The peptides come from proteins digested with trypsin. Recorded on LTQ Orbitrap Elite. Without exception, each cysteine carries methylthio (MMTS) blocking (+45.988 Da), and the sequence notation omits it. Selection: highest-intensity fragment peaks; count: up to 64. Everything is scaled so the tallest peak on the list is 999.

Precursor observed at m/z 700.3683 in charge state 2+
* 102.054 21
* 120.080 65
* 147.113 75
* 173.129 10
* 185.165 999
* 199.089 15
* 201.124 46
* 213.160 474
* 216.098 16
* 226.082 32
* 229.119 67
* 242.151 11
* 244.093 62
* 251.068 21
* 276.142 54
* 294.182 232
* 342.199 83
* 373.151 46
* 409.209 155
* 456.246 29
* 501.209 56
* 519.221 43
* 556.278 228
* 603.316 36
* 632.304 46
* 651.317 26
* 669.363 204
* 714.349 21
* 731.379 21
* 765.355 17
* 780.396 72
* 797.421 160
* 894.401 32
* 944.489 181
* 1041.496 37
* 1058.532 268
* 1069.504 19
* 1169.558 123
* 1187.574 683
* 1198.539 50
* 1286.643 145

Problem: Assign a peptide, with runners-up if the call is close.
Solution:
#1 IVENFQLFDFK: 0.99

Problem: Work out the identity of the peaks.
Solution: imm(E) = 102.05, imm(F) = 120.08, y1 = 147.11, a2 = 185.17, internal VE-CO = 201.12, b2 = 213.16, internal EN-CO = 216.10, internal EN-H2O = 226.08, internal VE = 229.12, internal QL = 242.15, internal EN = 244.09, y2 = 294.18, b3 = 342.20, y3 = 409.21, b4 = 456.25, internal ENFQ = 519.22, y4 = 556.28, b5 = 603.32, y5 = 669.36, b6-NH3 = 714.35, b6 = 731.38, y6-NH3 = 780.40, y6 = 797.42, y7 = 944.49, y8-NH3 = 1041.50, y8 = 1058.53, y9-H2O = 1169.56, y9 = 1187.57, y10 = 1286.64

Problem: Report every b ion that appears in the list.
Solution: b2, b3, b4, b5 and b6.

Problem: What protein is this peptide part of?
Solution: NADP-dependent oxidoreductase domain-containing protein (HPBE_LOCUS19050, A0A3P8F2C7), residues 185 to 195; it is shared, with other genes numbering 1.